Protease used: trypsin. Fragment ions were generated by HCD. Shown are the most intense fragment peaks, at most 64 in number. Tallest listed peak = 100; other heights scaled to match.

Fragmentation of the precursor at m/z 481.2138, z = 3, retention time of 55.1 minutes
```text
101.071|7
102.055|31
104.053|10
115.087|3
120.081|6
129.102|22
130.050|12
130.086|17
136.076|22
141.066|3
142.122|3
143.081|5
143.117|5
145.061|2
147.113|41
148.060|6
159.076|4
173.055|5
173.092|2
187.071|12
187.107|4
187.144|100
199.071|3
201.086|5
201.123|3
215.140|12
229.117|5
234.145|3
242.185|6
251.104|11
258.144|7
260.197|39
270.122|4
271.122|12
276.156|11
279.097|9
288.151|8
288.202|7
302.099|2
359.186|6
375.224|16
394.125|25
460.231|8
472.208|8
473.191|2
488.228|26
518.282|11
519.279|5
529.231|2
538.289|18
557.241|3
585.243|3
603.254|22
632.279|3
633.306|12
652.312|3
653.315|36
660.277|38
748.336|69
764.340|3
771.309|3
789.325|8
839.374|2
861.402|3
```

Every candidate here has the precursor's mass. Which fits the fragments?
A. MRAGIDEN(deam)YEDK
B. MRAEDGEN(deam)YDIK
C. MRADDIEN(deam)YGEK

Option: B; peptide: MRAEDGEN(deam)YDIK. b and y ion matches: 3 for A, 12 for B and 4 for C.

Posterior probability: 99%
Peak assignments: y1 (147.113) | y2 (260.197) | y3 (375.224) | y4 (538.289) | y5 (653.315) | y7 (839.374) | b2 (288.151) | b3 (359.186) | b4 (488.228) | b5 (603.254) | b6 (660.277) | b7 (789.325) | y1-H2O (129.102) | y1-NH3 (130.086) | y2-H2O (242.185) | y6-H2O (764.340) | b2-NH3 (271.122) | b5-H2O (585.243) | b7-H2O (771.309) | a4 (460.231) | a6 (632.279) | internal DG-CO (145.061) | internal GE-CO (159.076) | internal DG (173.055) | internal AE-CO (173.092) | internal GE (187.071) | internal AE (201.086) | internal DI-CO (201.123) | internal DI (229.117) | internal N(deam)Y-CO (251.104) | internal N(deam)Y (279.097) | internal EDG (302.099) | internal N(deam)YD (394.125) | imm(E) (102.055) | imm(M) (104.053) | imm(Y) (136.076)